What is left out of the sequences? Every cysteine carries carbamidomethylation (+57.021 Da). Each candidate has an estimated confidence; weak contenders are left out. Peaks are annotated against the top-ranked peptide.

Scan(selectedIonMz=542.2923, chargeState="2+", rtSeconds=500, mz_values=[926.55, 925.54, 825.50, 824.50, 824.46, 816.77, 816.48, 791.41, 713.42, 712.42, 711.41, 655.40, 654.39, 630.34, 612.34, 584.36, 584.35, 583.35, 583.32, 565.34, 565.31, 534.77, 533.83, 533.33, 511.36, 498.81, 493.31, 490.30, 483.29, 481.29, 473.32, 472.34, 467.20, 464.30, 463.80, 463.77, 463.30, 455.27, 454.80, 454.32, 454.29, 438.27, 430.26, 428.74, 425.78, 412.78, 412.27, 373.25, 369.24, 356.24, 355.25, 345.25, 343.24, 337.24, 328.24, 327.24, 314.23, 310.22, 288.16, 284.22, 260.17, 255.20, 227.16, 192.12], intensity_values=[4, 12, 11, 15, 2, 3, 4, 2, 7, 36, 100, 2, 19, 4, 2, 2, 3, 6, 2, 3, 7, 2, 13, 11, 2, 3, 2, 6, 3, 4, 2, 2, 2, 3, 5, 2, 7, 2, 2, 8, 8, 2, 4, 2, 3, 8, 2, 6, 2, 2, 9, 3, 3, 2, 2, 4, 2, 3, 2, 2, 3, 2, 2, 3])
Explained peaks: 260.17: b3, 284.22: y2, 337.24: y3-H2O, 345.25: a4, 355.25: y3 or b4-H2O, 373.25: b4, 412.27: b5-H2O, 412.78: y8++, 430.26: b5, 454.32: y4, 463.30: y9++, 483.29: b6-H2O, 498.81: y10++, 533.33: parent-H2O++, 565.31: y5-H2O, 583.35: y5, 584.35: y5 isotope, 612.34: b7-H2O, 630.34: b7, 654.39: y6, 655.40: y6 isotope, 711.41: y7, 712.42: y7 isotope, 824.50: y8, 925.54: y9, 926.55: y9 isotope
Match: SATLGAEVAHK (confidence 0.99)
Modifications: none
Mass error: -1.8 ppm
Matched intensity: 69%
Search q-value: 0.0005
From protein: Chromatin structure-remodeling complex protein RSC8 (RSC8, P43609)
Position in protein: 44-54
Protein's organism: Saccharomyces cerevisiae
Order not fixed by the main ion series: V8-A9, H10-K11

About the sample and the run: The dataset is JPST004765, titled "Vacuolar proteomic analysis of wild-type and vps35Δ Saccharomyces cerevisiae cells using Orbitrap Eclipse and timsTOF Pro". The specimen is from Saccharomyces cerevisiae. Peptides were produced with trypsin as the protease. Expect fragment mass errors of up to 0.5 m/z.